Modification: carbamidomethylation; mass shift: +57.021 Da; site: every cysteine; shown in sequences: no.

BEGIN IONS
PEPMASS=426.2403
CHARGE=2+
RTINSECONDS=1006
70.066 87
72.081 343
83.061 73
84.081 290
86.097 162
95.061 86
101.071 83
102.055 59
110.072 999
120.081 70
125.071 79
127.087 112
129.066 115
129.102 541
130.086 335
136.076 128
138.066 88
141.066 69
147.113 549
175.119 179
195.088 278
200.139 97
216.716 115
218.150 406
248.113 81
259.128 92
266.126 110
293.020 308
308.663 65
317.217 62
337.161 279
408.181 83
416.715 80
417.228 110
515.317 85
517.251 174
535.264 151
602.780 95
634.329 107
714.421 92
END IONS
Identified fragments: y1 (147.11) | y2 (218.15) | y3 (317.22) | y5 (515.32) | y8 (714.42) | b2 (195.09) | b3 (266.13) | b4 (337.16) | b6 (535.26) | b7 (634.33) | y1-H2O (129.10) | y1-NH3 (130.09) | y2-H2O (200.14) | b3-H2O (248.11) | b6-H2O (517.25) | b6-H2O++ (259.13) | b7-H2O++ (308.66) | p-H2O++ (417.23) | GA-CO internal (101.07) | GA internal (129.07) | imm(P) (70.07) | imm(V) (72.08) | imm(K-NH3) (84.08) | imm(H) (110.07)
Top candidate: HGAAPTVAK, firm
Modified residues: none
Molecular formula: C37H62N12O11
Monoisotopic mass: 850.4661 Da
Share of listed intensity explained: 76%
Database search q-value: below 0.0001
Protein: Aldehyde dehydrogenase family 16 member A1 (Aldh16a1, Q571I9)

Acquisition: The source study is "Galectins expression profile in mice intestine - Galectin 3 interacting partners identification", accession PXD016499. Species sampled: Mus musculus. Recorded for this sample: strain: C57BL/6; material: jejunum enterocytes. Protein digestion was performed with trypsin. Method used for fragmentation: HCD.